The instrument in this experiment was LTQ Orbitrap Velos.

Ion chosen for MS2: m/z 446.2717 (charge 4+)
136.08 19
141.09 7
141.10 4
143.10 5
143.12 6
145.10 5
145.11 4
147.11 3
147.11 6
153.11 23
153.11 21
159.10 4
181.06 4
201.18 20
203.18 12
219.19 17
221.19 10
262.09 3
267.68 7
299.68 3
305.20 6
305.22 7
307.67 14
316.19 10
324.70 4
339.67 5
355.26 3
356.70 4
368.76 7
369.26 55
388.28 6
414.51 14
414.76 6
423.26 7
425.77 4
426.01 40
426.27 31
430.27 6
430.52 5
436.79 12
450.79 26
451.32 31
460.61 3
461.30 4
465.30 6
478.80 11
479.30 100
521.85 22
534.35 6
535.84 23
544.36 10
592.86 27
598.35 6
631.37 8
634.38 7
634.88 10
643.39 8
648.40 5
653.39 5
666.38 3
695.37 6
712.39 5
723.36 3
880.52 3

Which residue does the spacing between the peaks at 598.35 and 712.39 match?
The gap amounts to 114.04; the matching residue is asparagine (N) at residue mass 114.04.

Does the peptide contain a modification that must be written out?
Yes. To be listed: an iTRAQ 8-plex tag on the N-terminus, an iTRAQ 8-plex tag on K1, oxidation on M6 and an iTRAQ 8-plex tag on K7.

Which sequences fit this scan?
(itraq8)-K(itraq8)YGINM(ox)K(itraq8), 0.99

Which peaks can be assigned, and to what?
b_3++ (479.30); b_1++ (369.26); y_1 (451.32); b_5++ (592.86); b_2++ (450.79); b_4++ (535.84); immonium Y (136.08); cleaved tag (305.22); y_2-CH4SO++ (267.68); parent-CH4SO++++ (430.27); y_2 (598.35); y_3-NH3 (695.37); y_2-CH4SO (534.35); parent-CH4SO++++ isotope (430.52); y_3-CH4SO (648.40); y_3 (712.39); y_3++ (356.70); y_3-CH4SO++ (324.70); y_2++ (299.68); int. NM(ox) (262.09); b_6++ (666.38)

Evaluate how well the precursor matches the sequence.
Since the calculated m/z is 446.2732, the error works out to -3.4 ppm.